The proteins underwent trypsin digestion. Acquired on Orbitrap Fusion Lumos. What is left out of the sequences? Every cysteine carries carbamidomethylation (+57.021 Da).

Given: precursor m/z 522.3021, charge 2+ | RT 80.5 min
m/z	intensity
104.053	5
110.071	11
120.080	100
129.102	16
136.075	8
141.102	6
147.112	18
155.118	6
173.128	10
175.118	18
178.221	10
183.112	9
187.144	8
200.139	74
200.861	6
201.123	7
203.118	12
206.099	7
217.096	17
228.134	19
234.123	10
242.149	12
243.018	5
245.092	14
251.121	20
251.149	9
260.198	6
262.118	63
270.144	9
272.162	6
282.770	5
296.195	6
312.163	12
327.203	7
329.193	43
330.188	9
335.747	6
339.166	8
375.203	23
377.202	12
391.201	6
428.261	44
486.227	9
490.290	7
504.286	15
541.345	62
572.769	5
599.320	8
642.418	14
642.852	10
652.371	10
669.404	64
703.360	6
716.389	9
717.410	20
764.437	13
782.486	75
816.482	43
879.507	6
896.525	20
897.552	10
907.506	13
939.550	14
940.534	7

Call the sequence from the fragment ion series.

Precursor: m/z 522.3021; charge: 2+; neutral mass: 1042.590 Da.

Starting from water plus a proton (19.018), the y series reads from the C-terminus:
y1 175.118: +156.100 = R
y3 329.193: +154.075 = perhaps G + P (order unknown)
y4 428.261: +99.068 = V
y5 541.345: +113.084 = L/I
y6 669.404: +128.059 = Q
y7 782.486: +113.082 = L/I
y8 896.525: +114.039 = N
Gap between the last y ion and the whole peptide (MH+): 147.07 = F

b series, reading in from the N-terminus, initial value a proton (1.007):
b2 262.118: +261.111 = perhaps F + N (order unknown)
b3 375.203: +113.085 = L/I

Sequence with mass gaps: FNLQLV<gap 154.075>R. L stands for leucine or isoleucine, which have the same mass.

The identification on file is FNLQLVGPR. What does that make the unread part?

The gap of 154.075 is GP, calculated 154.074.
Calculated mass 1042.592 Da; observed 1042.590 Da.

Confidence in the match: firm
Peak identities: y1 175.118, y3 329.193, y4 428.261, y5 541.345, y6 669.404, y7 782.486, y8 896.525, b2 262.118, b3 375.203, y3-NH3 312.163, y6-NH3 652.371, y8-NH3 879.507, b2-NH3 245.092, b5-NH3 599.320, a2 234.123, NL-CO internal 200.139, NL internal 228.134, LQ internal 242.149, immonium F 120.080